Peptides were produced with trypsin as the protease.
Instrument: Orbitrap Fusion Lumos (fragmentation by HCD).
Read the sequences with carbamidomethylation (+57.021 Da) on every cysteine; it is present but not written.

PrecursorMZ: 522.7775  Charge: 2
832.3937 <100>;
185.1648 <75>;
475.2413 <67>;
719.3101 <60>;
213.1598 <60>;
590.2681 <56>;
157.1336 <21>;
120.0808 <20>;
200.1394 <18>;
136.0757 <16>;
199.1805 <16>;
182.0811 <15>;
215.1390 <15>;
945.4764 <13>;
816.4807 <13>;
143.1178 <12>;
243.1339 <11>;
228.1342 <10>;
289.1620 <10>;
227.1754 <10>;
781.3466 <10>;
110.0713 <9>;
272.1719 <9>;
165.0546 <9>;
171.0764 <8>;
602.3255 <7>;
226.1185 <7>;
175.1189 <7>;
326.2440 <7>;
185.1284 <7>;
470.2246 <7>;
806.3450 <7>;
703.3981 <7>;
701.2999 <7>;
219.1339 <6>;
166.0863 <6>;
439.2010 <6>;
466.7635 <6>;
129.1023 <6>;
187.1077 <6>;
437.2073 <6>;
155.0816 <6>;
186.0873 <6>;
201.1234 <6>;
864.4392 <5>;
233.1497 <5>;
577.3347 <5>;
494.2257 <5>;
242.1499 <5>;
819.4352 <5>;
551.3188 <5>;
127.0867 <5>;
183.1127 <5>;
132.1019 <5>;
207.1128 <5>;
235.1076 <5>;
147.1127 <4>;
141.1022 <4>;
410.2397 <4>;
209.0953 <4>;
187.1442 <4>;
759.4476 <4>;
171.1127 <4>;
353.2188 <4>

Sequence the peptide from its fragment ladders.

Precursor: m/z 522.7775; charge: 2+; neutral mass: 1043.540 Da.

The y ions, taken from the C-terminus, build up from water plus a proton (19.018):
y1 175.1189: +156.1011 = R
y(n) 289.1620: +114.0431 = a mass that would fit N, or G + G
y(n) 475.2413: +186.0793 = W
y(n) 590.2681: +115.0268 = D
y(n) 719.3101: +129.0420 = E
y(n) 832.3937: +113.0836 = L/I
y(n) 945.4764: +113.0827 = L/I
MH+ minus the last y ion: 99.07 = V

b fragments, read from the N-terminus, starting with one proton (1.007):
b2 213.1598: +212.1525 = a mass that would fit L/I + V
b3 326.2440: +113.0842 = L/I

What the steps support is VLLEDW(114.0431 Da)R; they leave the rest open. L = Leu or Ile.

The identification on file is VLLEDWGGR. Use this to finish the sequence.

GG accounts for the 114.0431 gap (calc. 114.043).
The whole peptide comes to 1043.540 Da, against 1043.540 measured.

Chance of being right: 99%
Fragment matches:
- y1, 175.1189
- a2, 185.1648
- internal LL-CO, 199.1805
- b2, 213.1598
- internal LE-CO, 215.1390
- internal LL, 227.1754
- internal LE, 243.1339
- y3, 289.1620
- b3, 326.2440
- y4, 475.2413
- y5, 590.2681
- y6-H2O, 701.2999
- y6, 719.3101
- y7, 832.3937
- y8, 945.4764